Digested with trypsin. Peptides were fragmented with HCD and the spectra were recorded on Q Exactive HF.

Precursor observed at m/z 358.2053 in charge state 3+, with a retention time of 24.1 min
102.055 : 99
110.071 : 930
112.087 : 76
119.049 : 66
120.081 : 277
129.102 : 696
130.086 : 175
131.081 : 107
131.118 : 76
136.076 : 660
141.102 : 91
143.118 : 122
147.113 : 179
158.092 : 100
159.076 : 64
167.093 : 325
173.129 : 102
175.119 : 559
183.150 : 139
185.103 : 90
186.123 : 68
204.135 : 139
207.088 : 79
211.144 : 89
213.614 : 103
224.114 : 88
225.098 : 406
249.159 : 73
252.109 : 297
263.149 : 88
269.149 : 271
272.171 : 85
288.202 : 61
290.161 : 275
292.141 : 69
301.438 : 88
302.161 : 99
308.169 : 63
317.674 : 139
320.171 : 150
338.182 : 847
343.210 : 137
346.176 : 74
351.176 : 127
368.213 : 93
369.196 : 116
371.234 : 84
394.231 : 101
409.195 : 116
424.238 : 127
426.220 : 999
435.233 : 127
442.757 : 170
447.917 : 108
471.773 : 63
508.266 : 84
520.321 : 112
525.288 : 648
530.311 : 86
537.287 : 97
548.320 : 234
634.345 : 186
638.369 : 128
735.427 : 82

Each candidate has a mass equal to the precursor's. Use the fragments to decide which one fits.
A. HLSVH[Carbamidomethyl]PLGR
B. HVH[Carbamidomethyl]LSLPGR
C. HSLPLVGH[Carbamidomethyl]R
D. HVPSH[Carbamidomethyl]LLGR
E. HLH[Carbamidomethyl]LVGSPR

Candidate C.

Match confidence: very likely
Annotated peaks:
| m/z | ion |
|---|---|
| 175.12 | y1+ |
| 369.20 | y2+ |
| 185.10 | y2++ |
| 426.22 | y3+ |
| 213.61 | y3++ |
| 525.29 | y4+ |
| 263.15 | y4++ |
| 638.37 | y5+ |
| 735.43 | y6+ |
| 368.21 | y6++ |
| 225.10 | b2+ |
| 338.18 | b3+ |
| 435.23 | b4+ |
| 548.32 | b5+ |
| 158.09 | y1-NH3+ |
| 409.20 | y3-NH3+ |
| 508.27 | y4-NH3+ |
| 207.09 | b2-H2O+ |
| 320.17 | b3-H2O+ |
| 530.31 | b5-H2O+ |
| 520.32 | a5+ |
| 183.15 | internal-LP-CO |
| 211.14 | internal-LP |
| 224.11 | internal-GH[Carbamidomethyl]-CO |
| 252.11 | internal-GH[Carbamidomethyl] |
| 351.18 | internal-VGH[Carbamidomethyl] |
| 110.07 | H immonium |
| 112.09 | R-NH3 immonium |